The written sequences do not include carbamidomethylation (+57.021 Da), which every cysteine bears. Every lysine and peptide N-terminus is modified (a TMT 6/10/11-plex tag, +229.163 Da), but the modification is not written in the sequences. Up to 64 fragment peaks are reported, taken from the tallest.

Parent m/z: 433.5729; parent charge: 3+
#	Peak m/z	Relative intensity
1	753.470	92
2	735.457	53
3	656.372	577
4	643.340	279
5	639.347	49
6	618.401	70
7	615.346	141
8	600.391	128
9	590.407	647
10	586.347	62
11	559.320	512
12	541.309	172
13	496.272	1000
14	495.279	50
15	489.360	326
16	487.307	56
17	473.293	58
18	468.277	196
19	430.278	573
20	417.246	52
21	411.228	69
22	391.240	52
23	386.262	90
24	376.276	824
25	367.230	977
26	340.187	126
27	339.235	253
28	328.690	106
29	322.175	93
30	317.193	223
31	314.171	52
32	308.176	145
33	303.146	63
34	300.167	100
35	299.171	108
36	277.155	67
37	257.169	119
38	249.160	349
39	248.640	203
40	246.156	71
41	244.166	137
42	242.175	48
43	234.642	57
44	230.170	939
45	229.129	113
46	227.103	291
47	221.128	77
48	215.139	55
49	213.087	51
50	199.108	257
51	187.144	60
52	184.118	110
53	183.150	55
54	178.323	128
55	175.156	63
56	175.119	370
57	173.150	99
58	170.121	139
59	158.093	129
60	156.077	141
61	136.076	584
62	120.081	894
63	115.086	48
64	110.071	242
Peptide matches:
- HEFPELAAR 0.99
Mods: only the fixed ones | Precursor mass error: -1.0 ppm | Explained intensity: 63% | Bond coverage: 8 of 8 | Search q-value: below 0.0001 | Protein match: Protein unc-13 homolog D (UNC13D, Q70J99) | Protein positions: 958-966 | Residues whose order the peaks leave open: none
Annotation: b2 496.272 | b1 367.230 | whole tag 230.170 | immonium F 120.081 | y6 656.372 | y4 430.278 | y5 559.320 | y1 175.119 | internal PE 227.103 | b3 643.340 | internal PE-CO 199.108 | a1 339.235 | immonium H 110.071 | y3 317.193 | b2++ 248.640 | a2 468.277 | y5-H2O 541.309 | a3 615.346 | y1-NH3 158.093 | internal PEL 340.187 | y2-NH3 229.129 | b1++ 184.118 | y6++ 328.690 | y3-NH3 300.167 | b3++ 322.175 | y2 246.156 | internal ELA 314.171 | y6-NH3 639.347

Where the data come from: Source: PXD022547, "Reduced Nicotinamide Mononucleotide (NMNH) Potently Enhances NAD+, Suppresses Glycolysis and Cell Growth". Organism(s): Homo sapiens. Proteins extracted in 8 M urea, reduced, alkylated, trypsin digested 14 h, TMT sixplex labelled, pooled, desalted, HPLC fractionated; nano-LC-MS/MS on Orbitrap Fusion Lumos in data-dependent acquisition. Experimental condition: material: cultured cells. Proteolysis was carried out with trypsin. MS instrument: Orbitrap Fusion Lumos | fragmentation: HCD.